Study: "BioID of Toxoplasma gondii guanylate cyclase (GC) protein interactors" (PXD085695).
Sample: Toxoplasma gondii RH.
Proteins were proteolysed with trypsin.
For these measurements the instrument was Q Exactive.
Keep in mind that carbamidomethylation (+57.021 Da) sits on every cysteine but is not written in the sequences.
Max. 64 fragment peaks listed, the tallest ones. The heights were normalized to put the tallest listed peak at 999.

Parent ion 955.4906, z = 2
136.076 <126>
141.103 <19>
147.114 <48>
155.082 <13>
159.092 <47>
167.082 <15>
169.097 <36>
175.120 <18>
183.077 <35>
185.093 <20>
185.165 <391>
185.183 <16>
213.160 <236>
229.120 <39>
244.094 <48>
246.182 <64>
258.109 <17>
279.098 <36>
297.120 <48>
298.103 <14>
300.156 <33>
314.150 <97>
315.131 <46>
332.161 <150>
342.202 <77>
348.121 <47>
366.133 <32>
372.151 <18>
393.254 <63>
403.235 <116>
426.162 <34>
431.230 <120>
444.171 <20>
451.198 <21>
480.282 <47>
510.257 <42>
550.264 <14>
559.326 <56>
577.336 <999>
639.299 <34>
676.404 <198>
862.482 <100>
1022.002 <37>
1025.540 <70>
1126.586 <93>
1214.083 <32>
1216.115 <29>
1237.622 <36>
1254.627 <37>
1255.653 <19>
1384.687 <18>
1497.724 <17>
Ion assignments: y1 147.114, y2 246.182, y3 393.254, y4 480.282, y5 577.336, y6 676.404, y7 862.482, y8 1025.540, y9 1126.586, y10 1254.627, y12 1497.724, b2 213.160, b3 342.202, y5-H2O 559.326, y10-NH3 1237.622, b5-NH3 510.257, b6-NH3 639.299, a2 185.165, internal PS-H2O 167.082, internal PS 185.093, internal VE 229.120, internal NE 244.094, internal EQ 258.109, internal EAN-H2O 297.120, internal VEA 300.156, internal PSF-H2O 314.150, internal EAN 315.131, internal PSF 332.161, internal NEQ 372.151, internal VPSF 431.230, internal EANE 444.171, internal TYW 451.198, internal TYWV 550.264, immonium Y 136.076, immonium W 159.092
Likeliest peptide: LVEANEQTYWVPSFVK (99%)
Chemical formula: C90H132N20O26 | Matched intensity: 86% | Backbone bonds with an ion: 13 of 15 | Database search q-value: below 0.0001 | Precursor neutral mass: 1908.967 Da | Order not fixed by the main ion series: L1-V2, N5-E6